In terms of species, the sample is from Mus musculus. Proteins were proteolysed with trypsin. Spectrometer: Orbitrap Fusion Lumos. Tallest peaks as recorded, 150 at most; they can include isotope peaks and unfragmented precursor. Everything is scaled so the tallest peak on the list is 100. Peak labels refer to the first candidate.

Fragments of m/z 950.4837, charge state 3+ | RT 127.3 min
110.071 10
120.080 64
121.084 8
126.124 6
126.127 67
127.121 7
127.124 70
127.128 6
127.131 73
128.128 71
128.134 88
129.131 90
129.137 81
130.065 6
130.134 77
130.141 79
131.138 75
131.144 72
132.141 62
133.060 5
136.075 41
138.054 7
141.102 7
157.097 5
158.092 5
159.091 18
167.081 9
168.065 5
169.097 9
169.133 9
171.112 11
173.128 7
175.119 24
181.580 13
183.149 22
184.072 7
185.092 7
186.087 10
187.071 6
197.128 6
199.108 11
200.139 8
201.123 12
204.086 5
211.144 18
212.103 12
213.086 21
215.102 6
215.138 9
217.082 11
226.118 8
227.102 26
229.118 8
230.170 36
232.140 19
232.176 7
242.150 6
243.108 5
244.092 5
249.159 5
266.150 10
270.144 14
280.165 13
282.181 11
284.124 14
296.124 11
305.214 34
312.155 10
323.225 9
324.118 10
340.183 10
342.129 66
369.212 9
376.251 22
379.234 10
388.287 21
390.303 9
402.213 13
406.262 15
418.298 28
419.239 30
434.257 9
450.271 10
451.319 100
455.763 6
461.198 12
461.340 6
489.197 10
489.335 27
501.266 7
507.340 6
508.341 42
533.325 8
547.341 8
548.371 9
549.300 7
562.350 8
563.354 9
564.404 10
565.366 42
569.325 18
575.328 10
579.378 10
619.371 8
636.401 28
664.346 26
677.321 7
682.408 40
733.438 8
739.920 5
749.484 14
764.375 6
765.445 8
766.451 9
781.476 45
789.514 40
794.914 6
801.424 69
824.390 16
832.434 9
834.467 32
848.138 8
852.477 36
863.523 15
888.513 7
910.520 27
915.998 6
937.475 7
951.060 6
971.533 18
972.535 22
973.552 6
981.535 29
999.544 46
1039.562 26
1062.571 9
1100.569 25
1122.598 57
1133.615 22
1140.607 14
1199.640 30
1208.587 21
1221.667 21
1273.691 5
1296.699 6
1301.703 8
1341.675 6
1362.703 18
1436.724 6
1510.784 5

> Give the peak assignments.
129.131 reporter, 128.134 reporter, 129.137 reporter, 130.141 reporter, 130.134 reporter, 131.138 reporter, 127.131 reporter, 131.144 reporter, 128.128 reporter, 127.124 reporter, 801.424 y7, 126.127 reporter, 342.129 internal-PED, 120.080 imm(F), 132.141 reporter, 999.544 b6, 136.075 imm(Y), 852.477 b5, 305.214 cleaved tag, 834.467 b5-H2O, 419.239 y3, 1199.640 y11, 981.535 b6-H2O, 636.401 b3, 489.335 b2, 1100.569 y10, 175.119 y1, 972.535 y9 isotope, 376.251 b1, 1362.703 y12, 971.533 y9, 284.124 internal-PEG, 402.213 y3-NH3, 461.198 internal-ESFP, 489.197 internal-FPED, 575.328 y5, 324.118 internal-PED-H2O, 765.445 b4, 121.084 imm(F) isotope, 127.121 reporter, 461.340 a2, 126.124 reporter, 127.128 reporter, 158.092 y1-NH3

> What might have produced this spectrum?
#1 [+304.2071]-ALFESFPEDFYVEGLPEGVPFR	99%

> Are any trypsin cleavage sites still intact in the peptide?
No site was missed.